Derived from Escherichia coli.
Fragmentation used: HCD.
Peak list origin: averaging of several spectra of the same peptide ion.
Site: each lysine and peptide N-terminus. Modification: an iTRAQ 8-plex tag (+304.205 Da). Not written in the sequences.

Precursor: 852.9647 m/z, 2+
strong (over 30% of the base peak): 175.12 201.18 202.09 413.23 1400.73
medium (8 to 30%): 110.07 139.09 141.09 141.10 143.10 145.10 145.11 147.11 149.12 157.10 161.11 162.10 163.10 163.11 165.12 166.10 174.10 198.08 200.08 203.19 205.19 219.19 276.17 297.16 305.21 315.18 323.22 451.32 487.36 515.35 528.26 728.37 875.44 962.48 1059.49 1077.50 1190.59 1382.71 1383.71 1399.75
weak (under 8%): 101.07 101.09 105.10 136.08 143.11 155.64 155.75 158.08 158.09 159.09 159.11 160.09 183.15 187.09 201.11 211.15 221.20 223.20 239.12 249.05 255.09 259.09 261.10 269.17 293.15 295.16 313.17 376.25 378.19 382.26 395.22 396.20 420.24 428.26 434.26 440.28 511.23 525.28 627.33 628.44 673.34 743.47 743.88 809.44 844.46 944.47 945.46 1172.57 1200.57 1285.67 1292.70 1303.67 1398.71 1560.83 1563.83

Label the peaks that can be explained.
110.07 → imm H
158.09 → y1-NH3
175.12 → y1
276.17 → y2
305.21 → intact tag
395.22 → y3-H2O
396.20 → y3-NH3
413.23 → y3
487.36 → a2
511.23 → y4-NH3
515.35 → b2
528.26 → y4
627.33 → y5
628.44 → b3
728.37 → y6
844.46 → prec-NH3(2+)
875.44 → y7
944.47 → y8-H2O
962.48 → y8
1059.49 → y9-H2O
1077.50 → y9
1172.57 → y10-H2O
1190.59 → y10
1285.67 → y11-H2O
1292.70 → b9
1303.67 → y11

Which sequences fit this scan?
- PLLDSFTVDHTR (prob. 0.99)

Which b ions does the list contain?
b2, b3 and b9.

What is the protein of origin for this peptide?
S-ribosylhomocysteine lyase (luxS, P45578), residues 2 to 13.